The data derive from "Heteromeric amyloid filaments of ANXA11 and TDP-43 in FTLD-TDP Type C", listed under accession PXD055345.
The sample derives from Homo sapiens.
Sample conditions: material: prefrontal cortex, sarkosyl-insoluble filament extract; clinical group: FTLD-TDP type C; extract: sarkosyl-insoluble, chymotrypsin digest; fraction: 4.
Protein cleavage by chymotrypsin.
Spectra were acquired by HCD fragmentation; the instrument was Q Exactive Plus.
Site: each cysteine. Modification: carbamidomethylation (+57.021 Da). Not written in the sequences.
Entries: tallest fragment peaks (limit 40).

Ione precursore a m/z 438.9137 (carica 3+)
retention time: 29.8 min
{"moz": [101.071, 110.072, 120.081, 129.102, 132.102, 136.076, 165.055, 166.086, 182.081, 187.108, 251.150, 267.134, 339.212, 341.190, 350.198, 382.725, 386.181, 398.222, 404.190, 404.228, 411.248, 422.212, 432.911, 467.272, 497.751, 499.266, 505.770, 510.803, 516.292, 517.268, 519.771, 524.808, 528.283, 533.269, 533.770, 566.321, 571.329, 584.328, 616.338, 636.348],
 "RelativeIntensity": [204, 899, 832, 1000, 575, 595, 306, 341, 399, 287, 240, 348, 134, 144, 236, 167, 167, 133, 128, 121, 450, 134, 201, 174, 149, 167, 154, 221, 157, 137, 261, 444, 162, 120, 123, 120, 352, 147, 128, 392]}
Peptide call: NARTKQVLHTF (prob. 0.99)
Calculated monoisotopic mass: 1313.7204 Da
Error: -0.9 ppm
Explained intensity: 46%
Cleavages seen: 6 of 10
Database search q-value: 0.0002
Source protein: Fibronectin type III and SPRY domain-containing protein 1 (FSD1, Q9BTV5)
Protein positions: 437-447
Protein's organism: Homo sapiens
Observed mass: 1313.719 Da
Interpreted peaks: 101.071 imm. Q | 110.072 imm. H | 120.081 imm. F | 166.086 y1+ | 251.150 int. LH | 267.134 y2+ | 341.190 b6-H2O++ | 350.198 b6++ | 386.181 y3-H2O+ | 404.190 y3+ | 432.911 prec-H2O+++ | 499.266 y4-H2O+ | 516.292 b9-NH3++ | 517.268 y4+ | 524.808 b9++ | 566.321 b10-H2O++ | 571.329 b5+ | 616.338 y5+